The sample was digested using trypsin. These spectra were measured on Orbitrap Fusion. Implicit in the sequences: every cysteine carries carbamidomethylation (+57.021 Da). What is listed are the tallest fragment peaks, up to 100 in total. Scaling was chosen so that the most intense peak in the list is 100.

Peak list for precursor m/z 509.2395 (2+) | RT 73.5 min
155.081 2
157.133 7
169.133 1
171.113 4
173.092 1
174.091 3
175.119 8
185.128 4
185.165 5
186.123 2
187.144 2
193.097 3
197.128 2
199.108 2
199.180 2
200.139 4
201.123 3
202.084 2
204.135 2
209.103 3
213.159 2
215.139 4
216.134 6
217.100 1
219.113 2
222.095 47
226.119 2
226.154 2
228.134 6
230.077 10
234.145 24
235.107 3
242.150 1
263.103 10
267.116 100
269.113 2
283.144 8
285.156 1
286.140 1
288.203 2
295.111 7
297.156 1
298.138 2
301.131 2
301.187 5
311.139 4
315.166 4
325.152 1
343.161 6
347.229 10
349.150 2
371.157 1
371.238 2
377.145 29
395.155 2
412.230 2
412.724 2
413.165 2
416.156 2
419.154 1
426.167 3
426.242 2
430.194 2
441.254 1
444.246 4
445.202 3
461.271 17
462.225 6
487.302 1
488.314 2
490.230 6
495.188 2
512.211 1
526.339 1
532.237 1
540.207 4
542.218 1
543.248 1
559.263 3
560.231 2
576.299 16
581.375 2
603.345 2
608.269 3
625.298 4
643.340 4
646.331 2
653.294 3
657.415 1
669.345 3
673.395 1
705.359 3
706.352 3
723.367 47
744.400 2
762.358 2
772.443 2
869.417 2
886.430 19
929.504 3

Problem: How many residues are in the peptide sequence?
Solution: Residue count: 8.

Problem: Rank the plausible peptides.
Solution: MYFDNLSK (very high)

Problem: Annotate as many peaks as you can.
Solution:
| m/z | ion |
|---|---|
| 200.139 | internal-NL-CO |
| 201.123 | internal-LS |
| 202.084 | internal-DN-CO |
| 216.134 | y2-H2O+ |
| 228.134 | internal-NL |
| 230.077 | internal-DN |
| 234.145 | y2+ |
| 235.107 | internal-FD-CO |
| 263.103 | internal-FD |
| 267.116 | a2+ |
| 283.144 | internal-YF-CO |
| 295.111 | b2+ |
| 297.156 | internal-NLS-H2O |
| 311.139 | internal-YF |
| 315.166 | internal-NLS |
| 343.161 | internal-DNL |
| 347.229 | y3+ |
| 377.145 | internal-FDN |
| 426.167 | internal-YFD |
| 430.194 | internal-DNLS |
| 444.246 | y4-NH3+ |
| 461.271 | y4+ |
| 490.230 | internal-FDNL |
| 540.207 | internal-YFDN |
| 576.299 | y5+ |
| 705.359 | y6-H2O+ |
| 723.367 | y6+ |
| 886.430 | y7+ |

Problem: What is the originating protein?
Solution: Peptide deformylase-like (def-1, Q5LNI7, Ruegeria pomeroyi), residues 143 to 150.

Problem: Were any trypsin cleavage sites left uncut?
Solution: No site was missed.

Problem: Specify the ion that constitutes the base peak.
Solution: Peak m/z 267.116 -> a2+: the first 2 residues (MY), charge 1+, minus CO.